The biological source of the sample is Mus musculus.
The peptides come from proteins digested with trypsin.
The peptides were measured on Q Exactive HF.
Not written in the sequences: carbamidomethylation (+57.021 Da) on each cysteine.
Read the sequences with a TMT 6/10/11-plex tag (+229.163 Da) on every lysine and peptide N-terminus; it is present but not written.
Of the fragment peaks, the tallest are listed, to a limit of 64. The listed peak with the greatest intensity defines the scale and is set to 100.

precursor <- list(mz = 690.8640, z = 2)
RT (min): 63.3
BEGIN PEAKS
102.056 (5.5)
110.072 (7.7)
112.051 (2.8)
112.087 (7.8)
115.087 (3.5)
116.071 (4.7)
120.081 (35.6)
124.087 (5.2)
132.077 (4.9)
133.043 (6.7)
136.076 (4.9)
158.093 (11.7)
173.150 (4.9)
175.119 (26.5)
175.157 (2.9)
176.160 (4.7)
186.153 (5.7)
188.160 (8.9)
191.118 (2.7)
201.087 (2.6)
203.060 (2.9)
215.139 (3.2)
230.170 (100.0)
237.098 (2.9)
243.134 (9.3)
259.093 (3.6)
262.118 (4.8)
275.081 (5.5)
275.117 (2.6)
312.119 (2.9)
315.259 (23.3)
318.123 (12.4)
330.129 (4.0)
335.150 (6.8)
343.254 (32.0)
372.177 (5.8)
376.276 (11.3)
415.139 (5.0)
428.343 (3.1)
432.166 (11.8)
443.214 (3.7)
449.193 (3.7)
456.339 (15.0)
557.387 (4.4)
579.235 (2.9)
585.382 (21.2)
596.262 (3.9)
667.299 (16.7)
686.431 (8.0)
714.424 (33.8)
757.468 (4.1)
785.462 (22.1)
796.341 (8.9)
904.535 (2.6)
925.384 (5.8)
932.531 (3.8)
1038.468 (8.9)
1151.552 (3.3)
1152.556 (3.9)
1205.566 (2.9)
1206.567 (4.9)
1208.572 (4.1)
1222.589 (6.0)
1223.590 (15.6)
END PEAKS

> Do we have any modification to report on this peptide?
None to report.

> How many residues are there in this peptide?
Residue count: 9.

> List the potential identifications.
* LLEEAFNCR | 99%

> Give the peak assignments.
| m/z | ion |
|---|---|
| 175.119 | y1 |
| 335.150 | y2 |
| 449.193 | y3 |
| 596.262 | y4 |
| 667.299 | y5 |
| 796.341 | y6 |
| 925.384 | y7 |
| 1038.468 | y8 |
| 343.254 | b1 |
| 456.339 | b2 |
| 585.382 | b3 |
| 714.424 | b4 |
| 785.462 | b5 |
| 932.531 | b6 |
| 158.093 | y1-NH3 |
| 318.123 | y2-NH3 |
| 432.166 | y3-NH3 |
| 579.235 | y4-NH3 |
| 315.259 | a1 |
| 428.343 | a2 |
| 557.387 | a3 |
| 686.431 | a4 |
| 757.468 | a5 |
| 904.535 | a6 |
| 201.087 | int(EA) |
| 215.139 | int(LE-CO) |
| 243.134 | int(LE) |
| 259.093 | int(EE) |
| 262.118 | int(FN) |
| 275.081 | int(NC) |
| 312.119 | int(EEA-H2O) |
| 330.129 | int(EEA) |
| 372.177 | int(LEE) |
| 443.214 | int(LEEA) |
| 102.056 | Imm-E |
| 112.087 | Imm-R-NH3 |
| 120.081 | Imm-F |
| 133.043 | Imm-C(cam) |
| 230.170 | whole tag |

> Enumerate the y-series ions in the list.
y1, y2, y3, y4, y5, y6, y7 and y8.